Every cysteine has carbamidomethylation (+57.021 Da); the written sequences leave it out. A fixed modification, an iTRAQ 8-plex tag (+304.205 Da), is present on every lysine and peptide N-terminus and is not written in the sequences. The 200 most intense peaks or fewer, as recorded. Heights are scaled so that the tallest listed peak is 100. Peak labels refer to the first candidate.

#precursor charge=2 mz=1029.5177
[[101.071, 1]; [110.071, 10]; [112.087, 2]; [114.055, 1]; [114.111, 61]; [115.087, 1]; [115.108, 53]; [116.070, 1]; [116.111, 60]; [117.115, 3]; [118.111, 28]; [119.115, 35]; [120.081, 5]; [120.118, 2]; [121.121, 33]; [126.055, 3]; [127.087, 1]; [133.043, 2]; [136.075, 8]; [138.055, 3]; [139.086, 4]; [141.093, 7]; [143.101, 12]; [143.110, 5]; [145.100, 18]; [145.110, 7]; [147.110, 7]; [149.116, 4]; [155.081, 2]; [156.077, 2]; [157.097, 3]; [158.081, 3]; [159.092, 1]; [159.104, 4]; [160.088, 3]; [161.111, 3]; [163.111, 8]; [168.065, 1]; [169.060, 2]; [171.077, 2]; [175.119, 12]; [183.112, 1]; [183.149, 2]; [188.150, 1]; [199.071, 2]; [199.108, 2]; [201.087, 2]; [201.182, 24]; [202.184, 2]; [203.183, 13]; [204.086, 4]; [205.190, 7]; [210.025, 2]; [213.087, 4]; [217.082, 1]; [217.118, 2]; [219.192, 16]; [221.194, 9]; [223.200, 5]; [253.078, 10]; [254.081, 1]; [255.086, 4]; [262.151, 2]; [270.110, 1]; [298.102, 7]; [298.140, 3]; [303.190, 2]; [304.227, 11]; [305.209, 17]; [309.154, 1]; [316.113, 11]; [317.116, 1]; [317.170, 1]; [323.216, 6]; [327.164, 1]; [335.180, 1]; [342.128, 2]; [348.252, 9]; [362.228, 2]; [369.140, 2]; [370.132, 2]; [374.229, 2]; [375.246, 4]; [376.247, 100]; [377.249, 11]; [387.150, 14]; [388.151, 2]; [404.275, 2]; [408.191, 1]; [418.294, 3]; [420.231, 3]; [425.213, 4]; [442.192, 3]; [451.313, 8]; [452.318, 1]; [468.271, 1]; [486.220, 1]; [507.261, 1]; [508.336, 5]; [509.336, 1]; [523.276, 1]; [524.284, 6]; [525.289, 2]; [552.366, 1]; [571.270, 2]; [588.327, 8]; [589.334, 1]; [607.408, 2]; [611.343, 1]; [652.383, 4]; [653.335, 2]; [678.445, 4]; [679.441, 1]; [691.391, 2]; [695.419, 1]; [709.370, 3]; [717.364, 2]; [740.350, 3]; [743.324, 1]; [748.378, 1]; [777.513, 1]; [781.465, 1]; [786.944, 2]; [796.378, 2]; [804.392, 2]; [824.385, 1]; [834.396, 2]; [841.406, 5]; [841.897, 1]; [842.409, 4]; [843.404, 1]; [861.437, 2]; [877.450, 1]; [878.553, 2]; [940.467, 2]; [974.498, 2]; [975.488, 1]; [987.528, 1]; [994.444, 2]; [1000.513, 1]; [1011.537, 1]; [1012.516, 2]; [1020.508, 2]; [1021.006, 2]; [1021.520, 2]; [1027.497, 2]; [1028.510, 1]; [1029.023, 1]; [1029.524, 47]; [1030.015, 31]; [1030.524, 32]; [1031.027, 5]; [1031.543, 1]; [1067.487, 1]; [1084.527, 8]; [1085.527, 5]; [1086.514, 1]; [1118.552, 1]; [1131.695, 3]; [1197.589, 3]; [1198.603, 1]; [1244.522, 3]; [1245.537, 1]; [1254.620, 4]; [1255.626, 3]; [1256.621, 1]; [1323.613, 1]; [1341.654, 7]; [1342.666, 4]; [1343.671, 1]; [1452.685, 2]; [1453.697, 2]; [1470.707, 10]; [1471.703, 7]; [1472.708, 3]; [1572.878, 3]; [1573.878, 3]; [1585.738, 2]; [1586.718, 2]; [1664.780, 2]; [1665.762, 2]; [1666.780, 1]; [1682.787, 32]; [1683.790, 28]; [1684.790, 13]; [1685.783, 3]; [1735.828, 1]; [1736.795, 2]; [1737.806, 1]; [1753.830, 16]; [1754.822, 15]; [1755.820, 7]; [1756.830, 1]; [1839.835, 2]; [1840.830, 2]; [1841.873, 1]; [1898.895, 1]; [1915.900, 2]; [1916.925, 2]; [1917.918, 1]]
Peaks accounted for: 175.12 y(1) +R, 262.15 y(2) +S, 425.21 y(3) +Y, 524.28 y(4) +V, 653.34 y(5) +E, 740.35 y(6) +S, 841.41 y(7) +T, 940.47 y(8) +V, 1027.50 y(9) +S, 1084.53 y(10) +G, 1197.59 y(11) +L, 1254.62 y(12) +G, 1341.65 y(13) +S, 1470.71 y(14) +E, 1585.74 y(15) +D, 1682.79 y(16) +P, 376.25 b(1) +A, 588.33 b(3) +PD, 717.36 b(4) +E, 804.39 b(5) +S, 861.44 b(6) +G, 974.50 b(7) +L, 1031.54 b(8) +G, 1118.55 b(9) +S, 408.19 y(3)-NH3, 507.26 y(4)-NH3, 824.39 y(7)-NH3, 1067.49 y(10)-NH3, 1452.69 y(14)-H2O, 1453.70 y(14)-NH3, 1664.78 y(16)-H2O, 1665.76 y(16)-NH3, 348.25 a(1), 1020.51 p-H2O²⁺, 342.13 PDE internal, 112.09 immonium R-NH3, 136.08 immonium Y, 114.11 reporter, 115.11 reporter, 116.11 reporter, 117.12 reporter, 118.11 reporter, 119.12 reporter, 120.12 reporter, 121.12 reporter, 377.25 b(1) iso1, 525.29 y(4) iso1, 589.33 b(3) iso1, 842.41 y(7) iso1, 1021.01 p-H2O²⁺ iso1, 1085.53 y(10) iso1, 1198.60 y(11) iso1, 1255.63 y(12) iso1, 1256.62 y(12) iso2, 1342.67 y(13) iso1, 1343.67 y(13) iso2, 1471.70 y(14) iso1, 1472.71 y(14) iso2, 1666.78 y(16)-NH3 iso1, 1683.79 y(16) iso1, 1684.79 y(16) iso2, 1685.78 y(16) iso3
Top hit: APDESGLGSVTSEVYSR (99%)
Modified residues: only the fixed ones
Chemical formula: C80[13C]7H140N23[15N]O33
Calculated mass: 2057.0220 Da
Error: -0.6 ppm
Matched intensity: 51%
Bond coverage: 16 of 16
Species: Penaeus vannamei
Measured neutral mass: 2057.021 Da
Order not shown by the fragments: none

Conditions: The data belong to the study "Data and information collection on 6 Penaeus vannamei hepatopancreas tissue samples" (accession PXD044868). The sample analysed here came from Penaeus vannamei. Protein digestion was performed with trypsin. Instrument | Q Exactive HF.